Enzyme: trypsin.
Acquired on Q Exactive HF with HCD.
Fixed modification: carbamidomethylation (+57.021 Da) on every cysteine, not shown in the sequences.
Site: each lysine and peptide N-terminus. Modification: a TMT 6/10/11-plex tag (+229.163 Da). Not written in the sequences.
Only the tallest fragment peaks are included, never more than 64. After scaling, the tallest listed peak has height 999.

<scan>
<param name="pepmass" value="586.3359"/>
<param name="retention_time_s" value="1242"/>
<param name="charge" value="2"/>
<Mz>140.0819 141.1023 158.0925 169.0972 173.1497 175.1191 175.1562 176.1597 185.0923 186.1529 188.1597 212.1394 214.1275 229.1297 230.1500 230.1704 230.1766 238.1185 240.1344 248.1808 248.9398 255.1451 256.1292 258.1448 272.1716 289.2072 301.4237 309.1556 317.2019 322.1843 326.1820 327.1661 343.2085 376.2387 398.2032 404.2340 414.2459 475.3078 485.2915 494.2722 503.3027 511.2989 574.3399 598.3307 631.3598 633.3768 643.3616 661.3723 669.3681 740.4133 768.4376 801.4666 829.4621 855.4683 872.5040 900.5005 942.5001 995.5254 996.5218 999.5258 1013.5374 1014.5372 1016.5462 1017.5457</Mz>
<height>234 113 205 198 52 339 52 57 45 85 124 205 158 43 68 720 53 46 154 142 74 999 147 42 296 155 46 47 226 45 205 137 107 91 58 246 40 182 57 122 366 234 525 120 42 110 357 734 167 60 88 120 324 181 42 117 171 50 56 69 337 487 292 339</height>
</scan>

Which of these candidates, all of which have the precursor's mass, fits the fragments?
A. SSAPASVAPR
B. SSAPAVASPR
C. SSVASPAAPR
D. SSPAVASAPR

The answer is C. b and y ions matched to peaks: 10 for A, 8 for B, 16 for C and 9 for D.

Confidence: almost certain
Fragment assignments: y1 (175.12) | y2 (272.17) | y3 (343.21) | y4 (414.25) | y5 (511.30) | y6 (598.33) | y7 (669.37) | y8 (768.44) | y9 (855.47) | b1 (317.20) | b2 (404.23) | b3 (503.30) | b4 (574.34) | b5 (661.37) | b7 (829.46) | b8 (900.50) | y1-NH3 (158.09) | y2-NH3 (255.15) | y3-NH3 (326.18) | y5-NH3 (494.27) | b3-H2O (485.29) | b5-H2O (643.36) | b6-H2O (740.41) | a1 (289.21) | a2 (376.24) | a3 (475.31) | a5 (633.38) | a7 (801.47) | a8 (872.50) | internal-PA-CO (141.10) | internal-PA (169.10) | internal-SP (185.09) | internal-ASP-H2O (238.12) | internal-PAA (240.13) | internal-ASP (256.13) | internal-SVA (258.14) | internal-ASPA (327.17) | tag ion (230.17)